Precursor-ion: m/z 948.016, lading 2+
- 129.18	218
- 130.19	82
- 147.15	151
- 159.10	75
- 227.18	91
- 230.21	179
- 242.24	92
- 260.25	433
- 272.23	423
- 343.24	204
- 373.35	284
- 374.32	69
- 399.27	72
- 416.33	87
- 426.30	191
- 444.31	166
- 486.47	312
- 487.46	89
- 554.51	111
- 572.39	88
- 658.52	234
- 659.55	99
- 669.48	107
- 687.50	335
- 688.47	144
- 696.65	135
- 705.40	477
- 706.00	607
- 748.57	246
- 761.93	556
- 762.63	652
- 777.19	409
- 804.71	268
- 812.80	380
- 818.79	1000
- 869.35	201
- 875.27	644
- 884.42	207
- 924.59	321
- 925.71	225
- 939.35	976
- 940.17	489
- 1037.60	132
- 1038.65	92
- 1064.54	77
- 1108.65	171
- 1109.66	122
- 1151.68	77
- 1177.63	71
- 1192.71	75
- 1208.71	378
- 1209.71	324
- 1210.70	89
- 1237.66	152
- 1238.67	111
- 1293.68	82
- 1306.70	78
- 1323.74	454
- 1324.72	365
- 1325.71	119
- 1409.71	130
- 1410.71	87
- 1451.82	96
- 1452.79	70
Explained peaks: 147.15: y1 +K, 260.25: y2 +L, 373.35: y3 +I, 486.47: y4 +I, 658.52: y6 +GD, 924.59: y8 +HE, 1037.60: y9 +L, 1151.68: y10 +N, 1208.71: y11 +G, 1323.74: y12 +D, 1451.82: y13 +K, 777.19: y14 2+ +T, 812.80: y15 2+ +A, 869.35: y16 2+ +L, 159.10: b2 +TG, 272.23: b3 +L, 343.24: b4 +A, 444.31: b5 +T, 572.39: b6 +K, 687.50: b7 +D, 1108.65: b11, 1237.66: b12 +E, 1409.71: b14 +GD, 705.40: b14 2+, 761.93: b15 2+ +I, 875.27: b17 2+ +IL, 129.18: y1-H2O, 242.24: y2-H2O, 1306.70: y12-NH3, 426.30: b5-H2O, 554.51: b6-H2O, 669.48: b7-H2O, 416.33: a5, 939.35: precursor-H2O 2+, 374.32: y3 isotope, 487.46: y4 isotope, 659.55: y6 isotope, 688.47: b7 isotope, 925.71: y8 isotope, 1038.65: y9 isotope, 1109.66: b11 isotope, 1209.71: y11 isotope, 1238.67: b12 isotope, 1324.72: y12 isotope, 1410.71: b14 isotope, 1452.79: y13 isotope
Best match: TGLATKDGNLHEGDIILK
Estimated probability: 99%
Theoretical neutral mass: 1894.0160 Da | Cleavages seen: 15 of 17 | From protein: Tight junction protein 2 (Tjp2, Q9Z0U1) | Species: Mus musculus | Order not shown by the fragments: T1-G2, G13-D14

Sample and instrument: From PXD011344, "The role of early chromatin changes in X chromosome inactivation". Origin (species): Mus musculus. Sample conditions: strain: TX1072 female embryonic stem cell line or derived clone; material: embryonic stem cell nuclear extract; extract: anti-FLAG immunoprecipitation, on-bead digest. Proteolysis was carried out with trypsin. MS/MS on Orbitrap Fusion, fragmentation by HCD. The fragment scans are low resolution (about ±0.5 m/z).